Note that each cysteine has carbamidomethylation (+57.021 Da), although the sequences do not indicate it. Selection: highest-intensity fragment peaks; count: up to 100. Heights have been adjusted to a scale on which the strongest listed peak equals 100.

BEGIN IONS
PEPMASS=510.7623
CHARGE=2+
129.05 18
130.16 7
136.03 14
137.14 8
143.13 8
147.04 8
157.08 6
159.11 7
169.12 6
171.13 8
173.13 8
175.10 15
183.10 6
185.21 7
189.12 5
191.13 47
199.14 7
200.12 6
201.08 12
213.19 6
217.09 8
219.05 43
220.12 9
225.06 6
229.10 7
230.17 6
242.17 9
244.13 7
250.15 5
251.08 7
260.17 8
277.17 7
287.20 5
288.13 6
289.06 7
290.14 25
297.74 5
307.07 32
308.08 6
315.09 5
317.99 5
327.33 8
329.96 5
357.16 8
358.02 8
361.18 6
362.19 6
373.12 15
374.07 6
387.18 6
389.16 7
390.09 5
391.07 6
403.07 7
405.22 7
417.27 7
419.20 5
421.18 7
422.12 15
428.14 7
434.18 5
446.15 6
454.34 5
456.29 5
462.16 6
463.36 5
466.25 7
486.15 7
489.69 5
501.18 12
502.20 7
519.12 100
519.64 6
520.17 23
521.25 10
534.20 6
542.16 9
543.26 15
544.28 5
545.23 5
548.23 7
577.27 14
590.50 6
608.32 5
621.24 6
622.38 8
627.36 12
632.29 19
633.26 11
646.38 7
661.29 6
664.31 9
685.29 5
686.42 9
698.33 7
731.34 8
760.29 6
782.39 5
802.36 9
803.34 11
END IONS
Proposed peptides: {"AFAVIPDCK": "99%"}
Modified residues: only the fixed ones
Chemical formula: C46H73N11O13S
Monoisotopic mass: 1019.5110 Da
Intensity explained: 37%
Cleavages seen: 7 of 8
Taxon: Trichodesmium erythraeum
Residues the ladder does not order: A1-F2
Peak annotations: 129.05: y1-H2O, 147.04: y1, 191.13: a2, 201.08: b2-H2O, 219.05: b2, 289.06: y2-H2O, 290.14: b3, 307.07: y2, 389.16: b4, 422.12: y3, 501.18: y4-H2O, 519.12: y4, 632.29: y5, 731.34: y6, 802.36: y7

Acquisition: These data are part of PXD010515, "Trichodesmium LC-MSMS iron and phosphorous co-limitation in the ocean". Derived from Trichodesmium erythraeum IMS101. Sample conditions: strain: IMS101. Protease used: trypsin. Acquisition was done on Orbitrap Fusion. The fragment scans are low resolution (about ±0.5 m/z).